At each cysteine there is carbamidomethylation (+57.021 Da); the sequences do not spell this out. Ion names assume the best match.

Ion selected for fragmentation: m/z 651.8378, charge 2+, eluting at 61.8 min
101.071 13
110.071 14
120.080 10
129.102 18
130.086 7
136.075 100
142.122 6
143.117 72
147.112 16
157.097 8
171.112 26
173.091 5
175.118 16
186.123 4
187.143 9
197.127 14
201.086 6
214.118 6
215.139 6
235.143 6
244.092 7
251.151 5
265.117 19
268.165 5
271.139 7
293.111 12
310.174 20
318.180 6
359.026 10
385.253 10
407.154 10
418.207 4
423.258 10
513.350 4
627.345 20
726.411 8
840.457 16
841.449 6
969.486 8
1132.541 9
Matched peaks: y_1 +K (147.112) | y_2 +Y (310.174) | y_3 +I (423.258) | y_5 +GF (627.345) | y_6 +V (726.411) | y_7 +N (840.457) | b_2 +AV (171.112) | y_1-H2O (129.102) | y_1-NH3 (130.086) | a_2 (143.117) | VG internal (157.097) | NV-CO internal (186.123) | NV internal (214.118) | EN internal (244.092) | YE-CO internal (265.117) | NVG internal (271.139) | YE internal (293.111) | GFI internal (318.180) | YEN internal (407.154) | NVGF internal (418.207) | imm(F) (120.080) | imm(Y) (136.075)
ID: AVYENVGFIYK
Match confidence: very high
Share of listed intensity explained: 73% | Bond coverage: 7 of 10 | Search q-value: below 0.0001 | From protein: Putative nitrate ABC transporter, nitrate binding protein NrtA (NITMOv2_1271, A0A0K2GA00) | Residues: 271-281 | Species: Nitrospira moscoviensis | Precursor neutral mass: 1301.661 Da | Order not shown by the fragments: A1-V2, Y3-E4, G7-F8

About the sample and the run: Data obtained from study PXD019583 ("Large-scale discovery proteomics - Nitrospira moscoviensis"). Taxon: Nitrospira moscoviensis. The sample: run type: fraction series; strain: M-1; genome: NZ_CP011801.1; material: cells; medium: NOB mineral salts medium with nitrite; setting: membrane bioreactor, steady state; extract: soluble protein fraction, high pH reversed-phase fractionated; fraction: high pH fraction 8. Digested with trypsin. Spectra were acquired on Q Exactive.